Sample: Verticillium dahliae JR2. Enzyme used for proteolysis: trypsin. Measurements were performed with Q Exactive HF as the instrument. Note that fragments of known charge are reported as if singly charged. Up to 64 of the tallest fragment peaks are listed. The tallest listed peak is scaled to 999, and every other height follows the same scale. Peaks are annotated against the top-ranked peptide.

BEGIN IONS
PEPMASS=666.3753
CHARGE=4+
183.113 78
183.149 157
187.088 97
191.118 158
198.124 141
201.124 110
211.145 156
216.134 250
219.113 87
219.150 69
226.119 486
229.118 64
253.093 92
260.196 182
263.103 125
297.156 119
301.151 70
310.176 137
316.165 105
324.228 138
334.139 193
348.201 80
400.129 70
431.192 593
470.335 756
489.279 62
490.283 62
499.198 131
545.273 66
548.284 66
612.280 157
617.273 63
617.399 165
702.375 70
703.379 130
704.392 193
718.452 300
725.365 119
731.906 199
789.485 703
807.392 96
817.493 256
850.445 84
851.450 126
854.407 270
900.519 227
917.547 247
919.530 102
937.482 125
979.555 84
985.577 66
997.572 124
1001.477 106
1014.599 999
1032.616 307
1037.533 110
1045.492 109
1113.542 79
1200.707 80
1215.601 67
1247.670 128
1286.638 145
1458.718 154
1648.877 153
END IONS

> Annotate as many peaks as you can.
internal PI-CO: 183.149
internal AF-CO: 191.118
b2-H2O+: 198.124
internal LD-CO: 201.124
internal PI: 211.145
b2+: 216.134
internal AF: 219.113
internal PQ: 226.119
internal LD: 229.118
y2+: 260.196
internal FD: 263.103
internal PQA: 297.156
internal QAT: 301.151
internal PAF: 316.165
internal PLL: 324.228
internal AFD: 334.139
internal PIH: 348.201
internal PAFD: 431.192
y4+: 470.335
internal PQATF: 545.273
internal PAFDW: 617.273
y5+: 617.399
y6+: 718.452
b13++: 731.906
y7+: 789.485
y8-NH3+: 900.519
y8+: 917.547
b8+: 919.530
y9-NH3+: 997.572
y9+: 1014.599
b9+: 1032.616
b11+: 1200.707
b14+: 1648.877

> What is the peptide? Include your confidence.
SKPIHKLDIPAFDWPQATFPLLK
Confidence in the match: 0.99

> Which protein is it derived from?
4-aminobutyrate aminotransferase (BJF96_g4527, A0AA44WIH1), residues 237 to 259; number of other genes with the same peptide: 1.

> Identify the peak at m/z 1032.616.
The ion observed at m/z 1032.616 is b9+. It represents the first 9 residues (SKPIHKLDI), charge 1+.

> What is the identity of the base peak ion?
The annotation at m/z 1014.599 is y9+, which stands for the last 9 residues (PQATFPLLK), charge 1+.